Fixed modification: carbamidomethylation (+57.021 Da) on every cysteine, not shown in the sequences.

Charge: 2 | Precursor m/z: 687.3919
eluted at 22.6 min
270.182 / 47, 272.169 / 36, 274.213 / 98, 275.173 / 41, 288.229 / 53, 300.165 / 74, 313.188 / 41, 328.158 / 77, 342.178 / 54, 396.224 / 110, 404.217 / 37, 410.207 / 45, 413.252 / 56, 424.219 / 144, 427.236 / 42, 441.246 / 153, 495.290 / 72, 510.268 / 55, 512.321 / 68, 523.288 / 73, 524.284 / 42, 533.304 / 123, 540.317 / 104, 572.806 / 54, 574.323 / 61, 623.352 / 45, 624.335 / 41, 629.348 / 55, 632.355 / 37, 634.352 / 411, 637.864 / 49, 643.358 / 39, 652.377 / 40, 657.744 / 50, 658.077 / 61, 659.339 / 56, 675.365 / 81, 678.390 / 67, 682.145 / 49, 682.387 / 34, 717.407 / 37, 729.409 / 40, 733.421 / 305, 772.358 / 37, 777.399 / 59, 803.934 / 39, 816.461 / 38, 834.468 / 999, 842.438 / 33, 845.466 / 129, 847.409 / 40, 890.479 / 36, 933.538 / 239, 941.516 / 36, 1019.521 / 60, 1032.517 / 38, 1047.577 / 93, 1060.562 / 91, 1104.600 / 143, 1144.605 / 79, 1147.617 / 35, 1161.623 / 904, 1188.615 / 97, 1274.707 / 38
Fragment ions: 270.182 [b3], 342.178 [internal-LGGN], 413.252 [a5], 424.219 [b5-NH3], 441.246 [b5], 512.321 [a6], 523.288 [b6-NH3], 533.304 [y5], 540.317 [b6], 572.806 [y12-NH3^2], 623.352 [b7-H2O], 624.335 [b7-NH3], 629.348 [y13-NH3^2], 634.352 [y6], 678.390 [prec-H2O^2], 733.421 [y7], 816.461 [y8-H2O], 834.468 [y8], 933.538 [y9], 1047.577 [y10], 1104.600 [y11], 1144.605 [y12-NH3], 1161.623 [y12], 1274.707 [y13]
Top candidate: VLGGNVTVTSTLGR
Probability: 99%
Calculated mass: 1372.7674 Da
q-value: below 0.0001
Organism: Myxococcus xanthus
Another precursor seems to contribute: ALGASQGLSALEQK (2+, m/z 686.88): 275.173 [y2], 313.188 [b4], 404.217 [y3], 675.365 [y6], 1060.562 [y10], 1188.615 [y12]

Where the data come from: The specimen is from Myxococcus xanthus DK 1622. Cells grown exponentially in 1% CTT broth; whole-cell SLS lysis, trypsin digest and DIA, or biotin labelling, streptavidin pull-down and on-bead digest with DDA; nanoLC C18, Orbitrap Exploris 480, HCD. Digestion was done with trypsin. Instrument: Orbitrap Exploris 480, HCD.